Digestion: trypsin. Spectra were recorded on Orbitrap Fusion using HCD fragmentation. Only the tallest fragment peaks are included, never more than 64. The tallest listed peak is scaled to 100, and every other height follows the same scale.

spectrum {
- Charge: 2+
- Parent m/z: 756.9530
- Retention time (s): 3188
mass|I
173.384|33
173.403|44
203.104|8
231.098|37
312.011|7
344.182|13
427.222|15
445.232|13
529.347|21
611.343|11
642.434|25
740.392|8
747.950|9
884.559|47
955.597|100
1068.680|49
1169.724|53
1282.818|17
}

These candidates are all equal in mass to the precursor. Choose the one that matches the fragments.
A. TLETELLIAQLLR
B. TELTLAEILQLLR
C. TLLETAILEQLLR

Answer: B
Totals of matched b and y ions: 5 for A, 10 for B and 3 for C.

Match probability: 0.99
Labelled peaks:
529.347 y4
642.434 y5 +L
884.559 y7 +EI
955.597 y8 +A
1068.680 y9 +L
1169.724 y10 +T
1282.818 y11 +L
231.098 b2 +TE
344.182 b3 +L
445.232 b4 +T
427.222 b4-H2O
611.343 b6-H2O
740.392 b7-H2O
203.104 a2
747.950 prec-H2O 2+